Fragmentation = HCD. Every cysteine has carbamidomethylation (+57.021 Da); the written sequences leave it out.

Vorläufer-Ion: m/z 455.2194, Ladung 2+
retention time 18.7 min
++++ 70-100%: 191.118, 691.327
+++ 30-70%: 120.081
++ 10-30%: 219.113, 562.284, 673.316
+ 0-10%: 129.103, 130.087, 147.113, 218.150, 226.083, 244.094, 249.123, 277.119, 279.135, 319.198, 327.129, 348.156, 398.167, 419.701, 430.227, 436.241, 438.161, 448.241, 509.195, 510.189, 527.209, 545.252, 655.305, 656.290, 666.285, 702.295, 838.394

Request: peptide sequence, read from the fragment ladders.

Charge 2+ and m/z 455.2194 put the neutral mass of the precursor at 908.424 Da.

Start at 19.018 (water plus a proton) and follow the y series from the C-terminus:
y1 147.113: +128.095 = K
y2 218.150: +71.037 = A
y3 319.198: +101.048 = T
y4 448.241: +129.043 = E
y5 562.284: +114.043 = N
y6 691.327: +129.043 = E
y7 838.394: +147.067 = F
Delta mass, final y ion to intact peptide (MH+): 71.04 = A

b series, reading in from the N-terminus, initial value a proton (1.007):
b2 219.113: +218.106 = a gap consistent with A + F
b3 348.156: +129.043 = E

Sequence matched: AFENETAK (theoretical mass 908.424 Da).

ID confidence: 0.99
Annotation:
147.113  y1
218.150  y2
319.198  y3
448.241  y4
562.284  y5
691.327  y6
838.394  y7
419.701  y7^2
219.113  b2
348.156  b3
129.103  y1-18
130.087  y1-17
430.227  y4-18
545.252  y5-17
673.316  y6-18
191.118  a2
226.083  int EN-18
244.094  int EN
249.123  int FE-28
277.119  int FE
120.081  immonium F